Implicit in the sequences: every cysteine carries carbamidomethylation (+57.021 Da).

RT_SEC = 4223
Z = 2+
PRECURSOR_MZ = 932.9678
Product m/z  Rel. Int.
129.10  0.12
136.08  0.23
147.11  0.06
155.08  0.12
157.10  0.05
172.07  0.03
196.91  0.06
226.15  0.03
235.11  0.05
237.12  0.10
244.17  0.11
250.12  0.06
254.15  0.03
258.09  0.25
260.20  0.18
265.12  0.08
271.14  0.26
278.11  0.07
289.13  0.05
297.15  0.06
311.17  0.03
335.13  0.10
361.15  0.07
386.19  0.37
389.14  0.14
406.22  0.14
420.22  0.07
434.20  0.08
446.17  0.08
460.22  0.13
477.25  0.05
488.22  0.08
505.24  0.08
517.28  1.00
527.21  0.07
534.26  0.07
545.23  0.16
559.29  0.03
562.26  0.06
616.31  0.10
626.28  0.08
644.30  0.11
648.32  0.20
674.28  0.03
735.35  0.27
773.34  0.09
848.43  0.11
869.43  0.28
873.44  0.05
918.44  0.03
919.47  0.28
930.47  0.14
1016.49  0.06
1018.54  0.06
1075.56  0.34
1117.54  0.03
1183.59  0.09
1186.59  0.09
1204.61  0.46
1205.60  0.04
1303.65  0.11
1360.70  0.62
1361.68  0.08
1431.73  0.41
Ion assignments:
| m/z | ion |
|---|---|
| 136.08 | immonium Y |
| 157.10 | b2+ |
| 172.07 | GN internal |
| 235.11 | YA internal |
| 250.12 | NY-CO internal |
| 258.09 | PC internal |
| 260.20 | y2+ |
| 271.14 | b3+ |
| 278.11 | NY internal |
| 289.13 | CK internal |
| 335.13 | GNY internal |
| 386.19 | PCK internal |
| 420.22 | y3+ |
| 434.20 | b4+ |
| 477.25 | a5+ |
| 488.22 | b5-NH3+ |
| 505.24 | b5+ |
| 517.28 | y4+ |
| 534.26 | a6+ |
| 545.23 | b6-NH3+ |
| 562.26 | b6+ |
| 644.30 | b7-NH3+ |
| 648.32 | y5+ |
| 735.35 | y6+ |
| 773.34 | b8-NH3+ |
| 848.43 | y7+ |
| 919.47 | y8+ |
| 1018.54 | y9+ |
| 1075.56 | y10+ |
| 1186.59 | y11-H2O+ |
| 1204.61 | y11+ |
| 1303.65 | y12+ |
| 1360.70 | y13+ |
| 1431.73 | y14+ |
ID: VGNYAGVEGVALSMPCKL
Est. probability: 99%
Elemental formula: C81H133N21O25S2
Explained intensity: 73%
Backbone bonds with an ion: 15 of 17
Protein match: L-lactate dehydrogenase (SMACR_01412, A0A8S8ZVU1)
Position in protein: 268-285
Neutral mass: 1863.921 Da
Residues the ladder does not order: V1-G2, K17-L18

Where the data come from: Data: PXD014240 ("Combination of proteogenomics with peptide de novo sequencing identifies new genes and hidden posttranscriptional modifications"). The sample was prepared from Sordaria macrospora. The proteins underwent trypsin digestion.